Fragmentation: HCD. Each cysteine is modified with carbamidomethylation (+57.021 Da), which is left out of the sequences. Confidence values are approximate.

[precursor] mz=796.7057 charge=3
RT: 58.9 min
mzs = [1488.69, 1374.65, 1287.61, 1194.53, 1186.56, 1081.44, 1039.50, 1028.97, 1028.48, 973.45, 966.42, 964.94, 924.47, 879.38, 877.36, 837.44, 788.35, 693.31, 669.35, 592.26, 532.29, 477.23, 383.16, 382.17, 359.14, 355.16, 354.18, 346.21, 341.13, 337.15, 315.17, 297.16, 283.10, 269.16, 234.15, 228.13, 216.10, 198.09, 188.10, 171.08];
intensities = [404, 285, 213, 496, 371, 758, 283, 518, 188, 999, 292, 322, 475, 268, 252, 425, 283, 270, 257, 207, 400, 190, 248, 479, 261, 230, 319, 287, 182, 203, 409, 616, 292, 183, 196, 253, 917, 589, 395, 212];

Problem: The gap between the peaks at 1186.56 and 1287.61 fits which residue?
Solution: The gap is 101.05, which matches threonine (T), residue mass 101.05.

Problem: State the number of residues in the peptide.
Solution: 21 residues.

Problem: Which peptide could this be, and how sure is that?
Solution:
#1 NTVQPTCVNSTFDSPAHWAQK - secure

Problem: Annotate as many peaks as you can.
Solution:
m/z 188.10: a2
m/z 198.09: b2-18
m/z 216.10: b2
m/z 228.13: int VQ
m/z 297.16: b3-18
m/z 315.17: b3
m/z 341.13: int PTC-18
m/z 346.21: y3
m/z 359.14: int PTC
m/z 532.29: y4
m/z 669.35: y5
m/z 837.44: y7
m/z 924.47: y8
m/z 964.94: y17-17^2
m/z 973.45: y17^2
m/z 1028.48: y18-18^2
m/z 1028.97: y18-17^2
m/z 1039.50: y9
m/z 1186.56: y10
m/z 1287.61: y11
m/z 1374.65: y12
m/z 1488.69: y13

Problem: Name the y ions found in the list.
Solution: y3, y4, y5, y7, y8, y9, y10, y11, y12, y13 and y17.

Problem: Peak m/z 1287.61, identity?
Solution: m/z 1287.61 is identified as y11, representing the last 11 residues (TFDSPAHWAQK), charge 1+.